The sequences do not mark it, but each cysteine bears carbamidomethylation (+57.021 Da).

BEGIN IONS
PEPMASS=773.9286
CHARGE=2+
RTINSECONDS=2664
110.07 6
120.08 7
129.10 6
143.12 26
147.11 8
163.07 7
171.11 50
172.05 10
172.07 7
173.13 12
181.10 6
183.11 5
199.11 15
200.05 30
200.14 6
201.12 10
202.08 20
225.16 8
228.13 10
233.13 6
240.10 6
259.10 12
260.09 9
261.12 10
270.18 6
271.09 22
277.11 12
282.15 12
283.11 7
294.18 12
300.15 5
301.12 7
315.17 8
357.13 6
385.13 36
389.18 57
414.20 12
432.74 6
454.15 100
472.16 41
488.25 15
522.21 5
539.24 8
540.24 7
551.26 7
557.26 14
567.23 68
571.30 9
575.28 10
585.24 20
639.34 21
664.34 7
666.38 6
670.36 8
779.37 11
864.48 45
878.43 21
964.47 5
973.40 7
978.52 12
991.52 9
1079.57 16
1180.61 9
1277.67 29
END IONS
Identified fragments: y1 +K (147.11), y2 +F (294.18), y6 (666.38), y8 +PT (864.48), y8++ (432.74), y9 +N (978.52), y10 +T (1079.57), y11 +T (1180.61), y12 +P (1277.67), y12++ (639.34), b2 +GI (171.11), b3 +V (270.18), y1-H2O (129.10), a2 (143.12), int(PTT-H2O) (282.15), int(PTT) (300.15), int(PTTN) (414.20), int(PTSTAI) (571.30), imm F (120.08)
Possible sequences:
- GIVPTTNPTSTAIFK (confidence 0.99)
Formula: C70H115N17O22; Calculated mass: 1545.8403 Da; Error: +1.5 ppm; Intensity explained: 30%; Stretches of unproven order: G1-I2, P8-T9, S10-I13

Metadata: Proteins were subjected to digestion with trypsin. The instrument in this experiment was Q Exactive; ions were fragmented by HCD.